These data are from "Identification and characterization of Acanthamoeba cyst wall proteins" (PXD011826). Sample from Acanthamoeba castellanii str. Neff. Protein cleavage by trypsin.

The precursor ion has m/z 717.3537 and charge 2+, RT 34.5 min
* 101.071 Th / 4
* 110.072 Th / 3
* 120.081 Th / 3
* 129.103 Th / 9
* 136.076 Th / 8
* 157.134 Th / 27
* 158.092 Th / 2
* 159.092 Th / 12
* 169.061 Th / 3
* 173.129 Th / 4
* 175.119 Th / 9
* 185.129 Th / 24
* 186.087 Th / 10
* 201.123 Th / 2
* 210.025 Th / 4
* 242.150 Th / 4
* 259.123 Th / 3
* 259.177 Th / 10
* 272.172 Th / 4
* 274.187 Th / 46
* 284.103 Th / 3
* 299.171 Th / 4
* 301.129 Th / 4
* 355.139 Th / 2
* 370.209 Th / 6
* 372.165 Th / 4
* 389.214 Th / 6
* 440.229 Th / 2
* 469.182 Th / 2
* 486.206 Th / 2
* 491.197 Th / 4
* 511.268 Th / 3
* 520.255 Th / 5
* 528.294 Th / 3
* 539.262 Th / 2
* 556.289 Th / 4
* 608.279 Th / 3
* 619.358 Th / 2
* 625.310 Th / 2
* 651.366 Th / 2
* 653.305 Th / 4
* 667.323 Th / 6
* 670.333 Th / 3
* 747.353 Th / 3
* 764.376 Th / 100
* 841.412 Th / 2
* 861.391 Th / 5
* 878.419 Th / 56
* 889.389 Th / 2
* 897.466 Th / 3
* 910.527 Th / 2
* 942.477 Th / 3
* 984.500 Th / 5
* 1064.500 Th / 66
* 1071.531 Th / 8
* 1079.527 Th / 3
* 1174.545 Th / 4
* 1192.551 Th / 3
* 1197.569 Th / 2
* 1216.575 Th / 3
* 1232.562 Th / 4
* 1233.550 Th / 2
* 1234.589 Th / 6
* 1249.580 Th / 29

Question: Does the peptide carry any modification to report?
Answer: No modification to report.

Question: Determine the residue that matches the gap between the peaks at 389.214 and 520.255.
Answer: The distance between the peaks is 131.041, which fits the residue mass of methionine (M), 131.040.

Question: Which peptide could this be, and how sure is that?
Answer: {"ALGQWNPFMDVR": "99%"}

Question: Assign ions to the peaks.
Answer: y(1) at 175.119, y(2) at 274.187, y(3) at 389.214, y(4) at 520.255, y(5) at 667.323, y(6) at 764.376, y(7) at 878.419, y(8) at 1064.500, y(9) at 1192.551, y(10) at 1249.580, b(2) at 185.129, b(3) at 242.150, b(4) at 370.209, b(5) at 556.289, b(6) at 670.333, y(1)-NH3 at 158.092, y(6)-NH3 at 747.353, y(7)-NH3 at 861.391, y(9)-H2O at 1174.545, y(10)-NH3 at 1232.562, b(5)-NH3 at 539.262, b(6)-NH3 at 653.305, a(2) at 157.134, a(5) at 528.294, internal GQ at 186.087, internal LGQ at 299.171, internal WN at 301.129, internal GQW at 372.165, internal GQWN at 486.206, internal PFMD at 491.197, Imm-Q at 101.071, Imm-F at 120.081, Imm-W at 159.092

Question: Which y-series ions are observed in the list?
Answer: y1, y2, y3, y4, y5, y6, y7, y8, y9 and y10.

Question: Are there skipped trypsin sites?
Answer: The peptide contains none.